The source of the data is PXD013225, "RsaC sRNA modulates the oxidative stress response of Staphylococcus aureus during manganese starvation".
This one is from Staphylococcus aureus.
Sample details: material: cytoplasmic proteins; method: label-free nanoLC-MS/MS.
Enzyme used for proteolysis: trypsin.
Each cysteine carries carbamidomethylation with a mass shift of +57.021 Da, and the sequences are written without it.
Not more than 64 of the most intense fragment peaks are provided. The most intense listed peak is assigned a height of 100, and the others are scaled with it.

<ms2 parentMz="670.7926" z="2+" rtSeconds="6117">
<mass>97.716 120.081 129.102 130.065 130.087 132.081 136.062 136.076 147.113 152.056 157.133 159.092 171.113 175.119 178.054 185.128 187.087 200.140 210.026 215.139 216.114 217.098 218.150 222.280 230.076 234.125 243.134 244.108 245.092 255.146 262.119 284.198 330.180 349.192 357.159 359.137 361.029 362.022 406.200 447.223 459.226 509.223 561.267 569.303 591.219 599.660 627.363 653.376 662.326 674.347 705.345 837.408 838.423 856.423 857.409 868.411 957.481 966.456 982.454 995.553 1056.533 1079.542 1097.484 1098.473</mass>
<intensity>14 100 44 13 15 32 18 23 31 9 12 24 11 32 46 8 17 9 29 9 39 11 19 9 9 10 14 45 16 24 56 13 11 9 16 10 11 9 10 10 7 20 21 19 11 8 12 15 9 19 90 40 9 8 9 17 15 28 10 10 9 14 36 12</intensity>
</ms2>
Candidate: GWDNYPVCMAK - confident
Mass error: +1.3 ppm | Bonds covered: 8 of 10 | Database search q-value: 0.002 | Protein match: Formate--tetrahydrofolate ligase (fhs, Q99TD2) | Position in protein: 477-487 | Taxon: Staphylococcus aureus | Specificity: one end was not made by the enzyme
Identified fragments:
129.102 y1-H2O
130.087 y1-NH3
136.076 Y immonium
147.113 y1
159.092 W immonium
200.140 y2-H2O
216.114 a2
218.150 y2
244.108 b2
349.192 y3
357.159 internal PVC
359.137 b3
509.223 y4
705.345 y6
868.411 y7
982.454 y8
1097.484 y9